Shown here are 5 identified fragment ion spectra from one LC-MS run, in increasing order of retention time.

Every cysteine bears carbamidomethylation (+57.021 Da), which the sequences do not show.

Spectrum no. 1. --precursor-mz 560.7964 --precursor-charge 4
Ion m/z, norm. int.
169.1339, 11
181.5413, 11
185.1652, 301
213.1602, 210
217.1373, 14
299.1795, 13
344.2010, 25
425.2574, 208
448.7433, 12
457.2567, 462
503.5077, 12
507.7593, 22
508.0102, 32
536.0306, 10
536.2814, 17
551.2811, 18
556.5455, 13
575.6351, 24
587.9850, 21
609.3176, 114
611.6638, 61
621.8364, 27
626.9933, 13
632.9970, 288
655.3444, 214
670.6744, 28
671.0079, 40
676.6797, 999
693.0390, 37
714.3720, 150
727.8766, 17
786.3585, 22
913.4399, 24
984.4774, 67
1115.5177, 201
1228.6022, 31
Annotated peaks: 185.1652 = a2 | 213.1602 = b2 | 344.2010 = b3 | 425.2574 = y8-CH4SO++ | 448.7433 = y8-NH3++ | 457.2567 = y8++ | 507.7593 = y18++++ | 508.0102 = y18++++ isotope | 536.0306 = y19++++ | 536.2814 = y19++++ isotope | 556.5455 = precursor-NH3++++ | 575.6351 = y15+++ | 609.3176 = y16+++ | 621.8364 = y11++ | 632.9970 = y17+++ | 676.6797 = y18+++ | 714.3720 = y19+++ | 727.8766 = y13++
Rank 1: VLMATNRPDTLDPALM[Oxidation]RPGR
Chance of being right: 90%
Modified residues: oxidation on M16
Elemental formula: C94H162N30O29S2
Mass error: -0.0 ppm
Intensity explained: 78%
Organism: Homo sapiens

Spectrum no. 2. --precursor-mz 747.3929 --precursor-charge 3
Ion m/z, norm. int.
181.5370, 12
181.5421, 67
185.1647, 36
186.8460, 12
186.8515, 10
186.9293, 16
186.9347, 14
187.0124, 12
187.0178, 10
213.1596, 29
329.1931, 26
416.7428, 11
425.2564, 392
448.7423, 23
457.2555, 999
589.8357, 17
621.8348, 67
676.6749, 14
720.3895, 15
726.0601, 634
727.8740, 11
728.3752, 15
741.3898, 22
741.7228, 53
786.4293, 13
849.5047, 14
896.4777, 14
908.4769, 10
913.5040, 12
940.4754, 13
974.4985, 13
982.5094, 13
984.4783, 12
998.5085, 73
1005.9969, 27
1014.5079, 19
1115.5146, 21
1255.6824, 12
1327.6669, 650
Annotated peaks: 185.1647 = a2 | 213.1596 = b2 | 329.1931 = y3 | 425.2564 = y8-CH4SO++ | 448.7423 = y8-NH3++ | 457.2555 = y8++ | 589.8357 = y11-CH4SO++ | 621.8348 = y11++ | 676.6749 = y18+++ | 726.0601 = precursor-CH4SO+++ | 727.8740 = y13++ | 728.3752 = y13++ isotope | 741.3898 = precursor-H2O+++ | 741.7228 = precursor-NH3+++ | 786.4293 = b7 | 849.5047 = y8-CH4SO | 896.4777 = y8-NH3 | 913.5040 = y8 | 940.4754 = y17-NH3++ | 982.5094 = y18-CH4SO++ | 998.5085 = b9 | 1005.9969 = y18-NH3++ | 1014.5079 = y18++ | 1327.6669 = b12
Rank 1: VLMATNRPDTLDPALM[Oxidation]RPGR
Chance of being right: 90%
Modified residues: oxidation on M16
Elemental formula: C94H162N30O29S2
Mass error: +0.1 ppm
Intensity explained: 93%
Organism: Homo sapiens

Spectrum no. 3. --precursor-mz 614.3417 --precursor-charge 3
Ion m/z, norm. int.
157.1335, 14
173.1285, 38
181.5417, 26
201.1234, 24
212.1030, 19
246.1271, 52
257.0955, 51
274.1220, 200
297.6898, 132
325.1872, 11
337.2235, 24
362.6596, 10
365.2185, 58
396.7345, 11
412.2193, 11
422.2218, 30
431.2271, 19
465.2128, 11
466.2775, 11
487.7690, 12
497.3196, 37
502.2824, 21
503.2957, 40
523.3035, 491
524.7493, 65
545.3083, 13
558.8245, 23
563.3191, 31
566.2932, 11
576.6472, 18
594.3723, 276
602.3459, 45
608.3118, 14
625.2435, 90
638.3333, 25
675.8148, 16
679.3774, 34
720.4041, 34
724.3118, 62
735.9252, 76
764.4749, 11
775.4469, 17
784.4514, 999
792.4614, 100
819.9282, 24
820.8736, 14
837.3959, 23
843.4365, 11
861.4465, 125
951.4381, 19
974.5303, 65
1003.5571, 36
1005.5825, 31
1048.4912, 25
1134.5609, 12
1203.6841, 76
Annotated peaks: 246.1271 = a2 | 274.1220 = b2 | 297.6898 = y5++ | 365.2185 = int PPGI | 412.2193 = int PGSGL | 497.3196 = y4 | 503.2957 = y10++ | 523.3035 = y16+++ | 545.3083 = y11-NH3++ | 563.3191 = int PPGIPT | 576.6472 = y17+++ | 594.3723 = y5 | 602.3459 = y12++ | 638.3333 = b6 | 735.9252 = y15++ | 764.4749 = y7 | 775.4469 = y16-H2O++ | 784.4514 = y16++ | 1005.5825 = y10 | 1134.5609 = b12 | 1203.6841 = y12
Rank 1: LCPPGIPTPGSGLPPPRK
Chance of being right: 90%
Modified residues: only the fixed ones
Elemental formula: C83H137N23O22S
Mass error: +0.2 ppm
Intensity explained: 70%
Organism: Homo sapiens

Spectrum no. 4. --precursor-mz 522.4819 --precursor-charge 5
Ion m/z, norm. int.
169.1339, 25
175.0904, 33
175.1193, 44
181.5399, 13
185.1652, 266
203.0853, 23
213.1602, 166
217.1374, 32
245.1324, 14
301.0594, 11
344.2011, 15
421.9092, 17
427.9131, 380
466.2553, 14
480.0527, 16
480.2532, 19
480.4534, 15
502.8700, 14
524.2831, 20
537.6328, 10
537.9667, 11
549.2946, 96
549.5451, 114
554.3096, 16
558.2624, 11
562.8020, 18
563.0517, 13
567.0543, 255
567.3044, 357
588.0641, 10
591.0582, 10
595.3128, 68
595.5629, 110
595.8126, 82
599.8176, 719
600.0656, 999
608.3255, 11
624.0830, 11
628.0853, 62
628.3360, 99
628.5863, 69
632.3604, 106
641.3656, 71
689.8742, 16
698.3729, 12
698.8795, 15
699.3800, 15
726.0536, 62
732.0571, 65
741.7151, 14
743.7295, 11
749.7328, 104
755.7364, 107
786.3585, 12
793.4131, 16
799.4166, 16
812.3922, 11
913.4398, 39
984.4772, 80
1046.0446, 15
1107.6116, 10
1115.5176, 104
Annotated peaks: 175.1193 = y1 | 185.1652 = a2 | 213.1602 = b2 | 344.2011 = b3 | 427.9131 = y11+++ | 466.2553 = y12+++ | 480.0527 = y21^5 | 480.2532 = y21^5 isotope | 480.4534 = y21^5 2nd isotope | 537.6328 = y14+++ | 537.9667 = y14+++ isotope | 608.3255 = y16+++ | 632.3604 = y11-H2O++ | 641.3656 = y11++ | 689.8742 = y12-H2O++ | 698.3729 = y18+++ | 698.8795 = y12++ | 699.3800 = y12++ isotope | 732.0571 = y19+++ | 755.7364 = y20+++ | 799.4166 = y21+++
Rank 1: VLMATNRPDTLDPALMRPGRLDR
Chance of being right: 90%
Modified residues: none
Elemental formula: C110H190N36O33S2
Mass error: -0.2 ppm
Intensity explained: 27%
Organism: Homo sapiens

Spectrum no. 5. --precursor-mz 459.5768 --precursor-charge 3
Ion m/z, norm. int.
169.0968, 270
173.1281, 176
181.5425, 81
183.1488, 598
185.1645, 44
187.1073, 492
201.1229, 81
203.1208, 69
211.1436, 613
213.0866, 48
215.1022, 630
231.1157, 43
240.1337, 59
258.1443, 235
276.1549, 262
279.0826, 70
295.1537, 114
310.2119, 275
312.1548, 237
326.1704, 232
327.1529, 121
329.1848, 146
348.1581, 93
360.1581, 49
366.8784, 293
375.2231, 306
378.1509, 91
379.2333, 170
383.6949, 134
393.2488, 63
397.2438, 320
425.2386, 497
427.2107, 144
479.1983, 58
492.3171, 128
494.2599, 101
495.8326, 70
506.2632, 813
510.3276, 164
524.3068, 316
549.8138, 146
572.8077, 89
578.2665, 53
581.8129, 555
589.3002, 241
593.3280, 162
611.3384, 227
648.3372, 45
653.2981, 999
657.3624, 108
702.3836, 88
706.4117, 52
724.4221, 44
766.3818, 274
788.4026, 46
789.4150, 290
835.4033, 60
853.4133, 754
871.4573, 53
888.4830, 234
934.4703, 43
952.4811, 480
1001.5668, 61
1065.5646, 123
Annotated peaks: 173.1281 = int SL-CO | 183.1488 = int PL-CO | 187.1073 = a2 | 201.1229 = int SL | 203.1208 = int MV-CO | 211.1436 = int PL | 213.0866 = int DP | 215.1022 = b2 | 231.1157 = int MV | 258.1443 = y2-H2O | 276.1549 = y2 | 279.0826 = int M[Oxidation]M | 295.1537 = y5-CH4SO++ | 310.2119 = int PLV | 312.1548 = b3 | 326.1704 = int DPL | 327.1529 = y5++ | 348.1581 = int SLM[Oxidation] | 360.1581 = int MVE | 375.2231 = y3 | 378.1509 = int M[Oxidation]MV | 383.6949 = y6++ | 397.2438 = a4 | 425.2386 = b4 | 427.2107 = y7++ | 479.1983 = int SLM[Oxidation]M | 506.2632 = y4 | 510.3276 = int PLVSL | 524.3068 = b5 | 549.8138 = y10-CH4SO++ | 572.8077 = y10-H2O++ | 581.8129 = y10++ | 589.3002 = y5-CH4SO | 593.3280 = b6-H2O | 611.3384 = b6 | 653.2981 = y5 | 657.3624 = int PLVSLM[Oxidation] | 702.3836 = y6-CH4SO | 706.4117 = b7-H2O | 724.4221 = b7 | 766.3818 = y6 | 789.4150 = y7-CH4SO | 835.4033 = y7-H2O | 853.4133 = y7 | 871.4573 = b8 | 888.4830 = y8-CH4SO | 934.4703 = y8-H2O | 952.4811 = y8 | 1001.5668 = y9-CH4SO | 1065.5646 = y9
Rank 1: VDPLVSLM[Oxidation]MVEK
Chance of being right: 99%
Modified residues: oxidation on M8
Elemental formula: C60H105N13O19S2
Mass error: -0.4 ppm
Intensity explained: 89%
Organism: Homo sapiens

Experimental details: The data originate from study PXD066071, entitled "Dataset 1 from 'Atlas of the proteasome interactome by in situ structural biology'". The analysed material came from Homo sapiens. The sample: treatment: in situ SDA crosslinking with UV; fraction: SEC fraction 8. The peptides result from digestion with trypsin. MS instrument: Orbitrap Eclipse.